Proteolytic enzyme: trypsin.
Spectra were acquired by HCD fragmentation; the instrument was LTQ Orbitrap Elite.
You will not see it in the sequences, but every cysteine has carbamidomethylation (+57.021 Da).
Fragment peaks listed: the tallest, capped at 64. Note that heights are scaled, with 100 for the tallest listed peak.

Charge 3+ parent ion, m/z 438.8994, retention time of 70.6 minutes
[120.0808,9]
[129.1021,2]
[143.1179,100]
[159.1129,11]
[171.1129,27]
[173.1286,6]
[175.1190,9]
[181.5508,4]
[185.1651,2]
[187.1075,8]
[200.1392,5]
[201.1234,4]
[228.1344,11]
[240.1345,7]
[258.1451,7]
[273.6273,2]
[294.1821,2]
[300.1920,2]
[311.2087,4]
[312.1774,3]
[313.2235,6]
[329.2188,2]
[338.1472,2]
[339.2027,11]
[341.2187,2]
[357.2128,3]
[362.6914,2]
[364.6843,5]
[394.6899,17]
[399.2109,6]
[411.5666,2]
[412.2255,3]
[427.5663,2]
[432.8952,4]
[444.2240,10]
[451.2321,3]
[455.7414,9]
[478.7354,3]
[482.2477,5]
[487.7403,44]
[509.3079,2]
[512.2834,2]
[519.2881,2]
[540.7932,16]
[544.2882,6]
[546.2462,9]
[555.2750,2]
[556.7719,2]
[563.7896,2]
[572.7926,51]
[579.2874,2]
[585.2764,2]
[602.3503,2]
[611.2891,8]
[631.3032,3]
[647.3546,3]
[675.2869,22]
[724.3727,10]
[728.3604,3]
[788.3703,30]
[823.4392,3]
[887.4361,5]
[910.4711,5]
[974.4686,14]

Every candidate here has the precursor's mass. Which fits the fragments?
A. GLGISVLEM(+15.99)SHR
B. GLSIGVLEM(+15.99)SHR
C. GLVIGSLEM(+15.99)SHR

A, i.e. GLGISVLEM(+15.99)SHR. Ion matches (b and y): 17 for A, 14 for B and 11 for C.

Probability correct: 0.99
Peak identities:
a2: 143.1179
internal SV-CO: 159.1129
b2: 171.1129
internal IS-CO: 173.1286
y1: 175.1190
internal SV: 187.1075
a3: 200.1392
internal IS: 201.1234
b3: 228.1344
internal GIS-H2O: 240.1345
internal GIS: 258.1451
y4²⁺: 273.6273
internal ISV: 300.1920
y2: 312.1774
a4: 313.2235
y5²⁺: 338.1472
b4: 341.2187
internal GISV: 357.2128
y6-CH4SO²⁺: 362.6914
y6²⁺: 394.6899
y3: 399.2109
y7-CH4SO²⁺: 412.2255
p-H2O³⁺: 432.8952
y7²⁺: 444.2240
y8-CH4SO²⁺: 455.7414
y8-H2O²⁺: 478.7354
y4-CH4SO: 482.2477
y8²⁺: 487.7403
b6-H2O: 509.3079
y10-CH4SO²⁺: 540.7932
y4: 546.2462
y10-H2O²⁺: 563.7896
y10²⁺: 572.7926
y5-CH4SO: 611.2891
y5: 675.2869
y6-CH4SO: 724.3727
y6: 788.3703
y7-CH4SO: 823.4392
y7: 887.4361
y8-CH4SO: 910.4711
y8: 974.4686